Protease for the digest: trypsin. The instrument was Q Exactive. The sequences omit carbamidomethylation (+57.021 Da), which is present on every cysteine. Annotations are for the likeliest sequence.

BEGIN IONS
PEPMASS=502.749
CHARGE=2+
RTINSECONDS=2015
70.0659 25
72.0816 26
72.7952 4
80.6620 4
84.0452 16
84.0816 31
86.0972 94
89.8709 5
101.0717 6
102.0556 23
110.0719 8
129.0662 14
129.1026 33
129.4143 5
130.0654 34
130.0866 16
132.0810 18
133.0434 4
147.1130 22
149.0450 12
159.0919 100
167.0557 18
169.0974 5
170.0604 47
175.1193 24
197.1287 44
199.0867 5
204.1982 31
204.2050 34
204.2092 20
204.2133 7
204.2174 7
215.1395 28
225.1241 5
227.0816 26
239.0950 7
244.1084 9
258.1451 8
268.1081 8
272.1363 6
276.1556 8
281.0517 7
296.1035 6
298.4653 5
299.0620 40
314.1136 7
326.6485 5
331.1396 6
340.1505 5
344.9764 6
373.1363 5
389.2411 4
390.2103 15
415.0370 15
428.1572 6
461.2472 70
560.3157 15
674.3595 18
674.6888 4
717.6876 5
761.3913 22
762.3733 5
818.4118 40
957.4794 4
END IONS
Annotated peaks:
175.12: y1 +R
390.21: y3 +TN
461.25: y4 +A
560.32: y5 +V
674.36: y6 +N
761.39: y7 +S
818.41: y8 +G
244.11: b2 +WG
331.14: b3 +S
272.14: y2-17
428.16: b4-17
72.08: imm. V
159.09: imm. W
Candidate peptides:
- WGSNVATNR [high]
Formula: C42H65N15O14
Calculated monoisotopic mass: 1003.4835 Da
Explained intensity: 31%
Cleavages seen: 7 of 8